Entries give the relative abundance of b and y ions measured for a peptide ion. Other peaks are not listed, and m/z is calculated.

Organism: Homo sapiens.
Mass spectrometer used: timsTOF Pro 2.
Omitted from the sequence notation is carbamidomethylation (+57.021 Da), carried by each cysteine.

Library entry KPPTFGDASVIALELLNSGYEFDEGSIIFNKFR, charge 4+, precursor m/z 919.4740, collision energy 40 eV
322.19 <16%> y2
356.20 <8%> y5^2
450.28 <24%> y3
500.76 <46%> b10^2
557.30 <60%> b11^2
564.33 <16%> y4
592.82 <16%> b12^2
605.83 <27%> y10^2
628.35 <32%> b6
649.36 <24%> b13^2
663.35 <37%> y11^2
711.39 <18%> y5
713.88 <37%> b14^2
736.88 <37%> y12^2
743.37 <16%> b7
770.42 <22%> b15^2
801.40 <48%> y13^2
824.48 <7%> y6
826.97 <15%> b16^2
882.93 <31%> y14^2
883.99 <18%> b17^2
901.44 <28%> b9
911.44 <16%> y15^2
927.50 <16%> b18^2
937.56 <29%> y7
954.96 <56%> y16^2
1000.51 <7%> b10
1011.98 <100%> y17^2
1024.59 <18%> y8
1068.52 <18%> y18^2
1081.62 <19%> y9
1113.59 <66%> b11
1125.07 <28%> y19^2
1184.63 <36%> b12
1189.59 <43%> y20^2
1210.66 <34%> y10
1246.13 <10%> y21^2
1281.65 <19%> y22^2
1297.72 <22%> b13
1325.68 <7%> y11
1338.19 <28%> y23^2
1426.76 <7%> b14
1601.80 <16%> y13
1652.93 <32%> b16

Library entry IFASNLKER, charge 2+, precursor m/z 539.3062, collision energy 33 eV
261.16 <11%> b2
332.20 <22%> b3
432.26 <12%> y3
545.34 <23%> y4
659.38 <10%> y5
746.42 <40%> y6
817.45 <21%> y7
964.52 <100%> y8

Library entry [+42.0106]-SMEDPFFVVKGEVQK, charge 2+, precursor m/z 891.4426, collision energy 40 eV
374.24 <85%> y3
390.13 <52%> b3
505.16 <17%> b4
560.30 <75%> y5
602.21 <40%> b5
688.40 <35%> y6
787.47 <47%> y7
886.54 <17%> y8
896.35 <78%> b7
995.42 <62%> b8
1033.60 <100%> y9
1180.67 <35%> y10
1277.73 <20%> y11
1392.75 <17%> y12
1408.65 <42%> b12
1521.79 <43%> y13

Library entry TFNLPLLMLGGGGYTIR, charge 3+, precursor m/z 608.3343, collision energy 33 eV
288.20 <11%> y2
363.17 <63%> b3
389.25 <11%> y3
447.25 <11%> y9^2
476.25 <27%> b4
552.31 <40%> y4
569.31 <28%> y11^2
609.34 <83%> y5
666.36 <24%> y6
686.39 <13%> b6
723.38 <11%> y7
780.40 <100%> y8
799.47 <51%> b7
893.48 <22%> y9
930.51 <26%> b8
1024.52 <33%> y10
1137.61 <23%> y11

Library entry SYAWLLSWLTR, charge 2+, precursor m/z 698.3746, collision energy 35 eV
251.10 <80%> b2
276.17 <86%> y2
322.14 <55%> b3
389.25 <66%> y3
508.22 <15%> b4
575.33 <100%> y4
662.36 <74%> y5
734.39 <50%> b6
775.45 <71%> y6
888.53 <69%> y7
1074.61 <70%> y8
1145.65 <15%> y9

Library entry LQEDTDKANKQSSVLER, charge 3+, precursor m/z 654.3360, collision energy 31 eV
242.15 <23%> b2
417.25 <41%> y3
473.77 <80%> y8^2
486.22 <20%> b4
516.31 <17%> y4
530.79 <36%> y9^2
572.29 <47%> b10^2
603.35 <28%> y5
630.36 <45%> y11^2
636.31 <18%> b11^2
687.87 <18%> y12^2
690.38 <15%> y6
738.39 <41%> y13^2
795.91 <69%> y14^2
818.44 <22%> y7
830.39 <36%> b7
860.43 <100%> y15^2
1060.57 <28%> y9

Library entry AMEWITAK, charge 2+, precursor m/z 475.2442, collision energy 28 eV
218.15 <42%> y2
319.20 <84%> y3
332.13 <52%> b3
432.28 <100%> y4
618.36 <100%> y5
747.40 <22%> y6
878.44 <92%> y7

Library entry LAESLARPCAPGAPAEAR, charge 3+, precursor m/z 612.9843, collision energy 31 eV
314.17 <73%> b3
446.24 <38%> y4
543.29 <79%> y5
614.33 <14%> y6
662.33 <65%> y13^2
671.35 <15%> y7
731.88 <100%> b15^2
768.40 <82%> y8
796.40 <44%> b16^2
826.91 <85%> y16^2
862.43 <79%> y17^2
1069.55 <58%> b10

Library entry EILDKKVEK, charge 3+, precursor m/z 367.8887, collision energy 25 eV
276.16 <100%> y2
373.72 <93%> y6^2
375.22 <38%> y3
503.32 <62%> y4
631.41 <36%> y5
746.44 <32%> y6
859.52 <14%> y7

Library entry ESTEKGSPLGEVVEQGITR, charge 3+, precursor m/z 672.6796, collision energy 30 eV
408.69 <29%> b8^2
446.27 <44%> y4
558.26 <100%> b11^2
574.33 <69%> y5
607.80 <69%> b12^2
657.33 <44%> b13^2
703.37 <49%> y6
719.32 <22%> b7
802.44 <86%> y7
929.46 <34%> b9
1115.52 <22%> b11

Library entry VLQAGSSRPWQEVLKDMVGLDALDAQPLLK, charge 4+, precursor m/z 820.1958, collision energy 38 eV
213.16 <20%> b2
260.20 <34%> y2
341.22 <46%> b3
373.28 <73%> y3
400.22 <47%> b8^2
469.28 <100%> b5
470.33 <93%> y4
598.39 <54%> y5
627.36 <33%> y12^2
669.43 <16%> y6
670.34 <63%> b12^2
719.88 <86%> b13^2
776.42 <34%> b14^2
784.46 <76%> y7
799.44 <93%> b8
897.54 <77%> y8
968.58 <40%> y9
1013.03 <54%> b18^2
1034.57 <76%> y19^2
1041.54 <14%> b19^2
1083.60 <46%> y10
1098.60 <33%> y20^2
1155.60 <61%> b21^2
1191.12 <30%> b22^2
1210.63 <14%> b11
1253.71 <16%> y12
1305.17 <39%> b24^2
1339.68 <37%> b12
1340.69 <40%> b25^2
1352.78 <69%> y13
1438.74 <31%> b13
1598.85 <14%> y15